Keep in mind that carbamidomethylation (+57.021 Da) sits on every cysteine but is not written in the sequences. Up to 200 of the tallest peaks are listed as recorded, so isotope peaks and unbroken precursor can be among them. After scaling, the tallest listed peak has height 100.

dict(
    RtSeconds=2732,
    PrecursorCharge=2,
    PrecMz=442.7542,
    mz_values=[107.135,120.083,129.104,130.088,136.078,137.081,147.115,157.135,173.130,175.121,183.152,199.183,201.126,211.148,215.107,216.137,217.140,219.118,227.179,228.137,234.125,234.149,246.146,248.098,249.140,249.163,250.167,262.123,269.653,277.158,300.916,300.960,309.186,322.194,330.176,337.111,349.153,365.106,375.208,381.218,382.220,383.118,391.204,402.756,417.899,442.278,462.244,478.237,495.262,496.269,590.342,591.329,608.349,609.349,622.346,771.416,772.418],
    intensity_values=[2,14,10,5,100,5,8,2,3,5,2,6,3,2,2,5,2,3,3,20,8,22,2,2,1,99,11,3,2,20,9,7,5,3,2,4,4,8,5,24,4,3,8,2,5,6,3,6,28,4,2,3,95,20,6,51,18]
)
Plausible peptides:
1. LYLNFSK | high
Formula: C43H65N9O11
Monoisotopic mass: 883.4804 Da
Mass error: +15.2 ppm
Explained intensity: 85%
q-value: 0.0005
Species: Carnobacterium divergens
Marked peaks: immonium Y = 136.078; a2+ = 249.163; y5+ = 608.349; y6+ = 771.416; y4+ = 495.262; y3+ = 381.218; y2+ = 234.149; b2+ = 277.158; y5+ 13C = 609.349; LN internal = 228.137; y6+ 13C = 772.418; immonium F = 120.083; a2+ 13C = 250.167; y1-H2O+ = 129.104; y1+ = 147.115; NF-CO internal = 234.125; YLN internal = 391.204; y4-NH3+ = 478.237; immonium Y 13C = 137.081; LNF internal = 375.208; y1-NH3+ = 130.088; y2-H2O+ = 216.137; y3+ 13C = 382.220; y4+ 13C = 496.269; NFS internal = 349.153; NF internal = 262.123; LNFS internal = 462.244; y5-H2O+ = 590.342

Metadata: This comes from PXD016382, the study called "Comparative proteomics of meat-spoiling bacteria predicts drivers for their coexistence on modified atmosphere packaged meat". Sample details: material: bacterial cells; medium: meat simulation medium; time: exponential growth phase. The protease used was trypsin. Acquisition: HCD on Q Exactive HF-X.